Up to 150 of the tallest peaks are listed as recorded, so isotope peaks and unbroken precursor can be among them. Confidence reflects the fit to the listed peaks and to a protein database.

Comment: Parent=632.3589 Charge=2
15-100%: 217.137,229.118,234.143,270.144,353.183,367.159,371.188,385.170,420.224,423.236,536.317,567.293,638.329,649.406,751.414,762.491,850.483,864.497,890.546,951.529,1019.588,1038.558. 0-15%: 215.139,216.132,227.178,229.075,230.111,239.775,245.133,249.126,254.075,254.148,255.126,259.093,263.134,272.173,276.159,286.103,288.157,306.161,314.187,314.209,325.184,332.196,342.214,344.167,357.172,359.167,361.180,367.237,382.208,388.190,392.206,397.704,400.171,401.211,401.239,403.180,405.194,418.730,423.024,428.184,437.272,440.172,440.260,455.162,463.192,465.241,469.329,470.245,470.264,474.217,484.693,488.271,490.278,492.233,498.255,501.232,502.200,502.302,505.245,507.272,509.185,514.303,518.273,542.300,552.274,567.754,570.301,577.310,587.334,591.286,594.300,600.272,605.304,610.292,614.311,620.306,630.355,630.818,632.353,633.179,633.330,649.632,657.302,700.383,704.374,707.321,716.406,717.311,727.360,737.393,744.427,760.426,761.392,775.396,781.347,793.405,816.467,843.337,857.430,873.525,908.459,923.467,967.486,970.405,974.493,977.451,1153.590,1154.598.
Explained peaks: 423.236 is y3 +FTR, 536.317 is y4 +I, 649.406 is y5 +L, 762.491 is y6 +L, 890.546 is y7 +Q, 1019.588 is y8 +E, 245.133 is b2 +ML, 873.525 is y7-NH3, 217.137 is a2
Putative peptide: MLEQLLIFTR
Match probability: 0.99
Modifications: none | Elemental formula: C58H98N14O15S | Theoretical neutral mass: 1262.7057 Da | Precursor error: -1.9 ppm | Cleavages seen: 6 of 9 | Neutral mass: 1262.703 Da

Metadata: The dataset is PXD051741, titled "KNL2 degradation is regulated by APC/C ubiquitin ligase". The origin of the sample is Arabidopsis thaliana. Sample conditions: extract: IgG bead affinity purification, in-gel tryptic digest. Digested with trypsin. Which instrument? maXis.